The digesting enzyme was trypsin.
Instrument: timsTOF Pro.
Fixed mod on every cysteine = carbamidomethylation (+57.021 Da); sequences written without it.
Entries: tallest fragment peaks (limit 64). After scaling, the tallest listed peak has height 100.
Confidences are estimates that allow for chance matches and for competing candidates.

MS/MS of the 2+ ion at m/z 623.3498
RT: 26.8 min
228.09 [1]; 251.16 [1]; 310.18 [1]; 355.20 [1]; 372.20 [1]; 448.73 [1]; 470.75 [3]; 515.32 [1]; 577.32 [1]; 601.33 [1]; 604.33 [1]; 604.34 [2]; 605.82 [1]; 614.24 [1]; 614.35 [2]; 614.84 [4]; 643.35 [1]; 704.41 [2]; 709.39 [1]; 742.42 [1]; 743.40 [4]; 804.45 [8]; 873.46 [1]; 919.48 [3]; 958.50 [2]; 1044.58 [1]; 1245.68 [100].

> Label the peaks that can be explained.
* 604.34 = y5
* 804.45 = y7 +TV
* 919.48 = y8 +D
* 743.40 = b7
* 372.20 = b7^2+
* 958.50 = b9 +QS
* 310.18 = b3-NH3
* 470.75 = b9-H2O^2+
* 614.35 = parent-H2O^2+
* 614.84 = parent-NH3^2+
* 1245.68 = parent

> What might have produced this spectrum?
1. GRIDTVTQSLR | very high

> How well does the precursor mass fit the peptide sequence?
Calculated m/z 623.3491 implies an error of +1.1 ppm.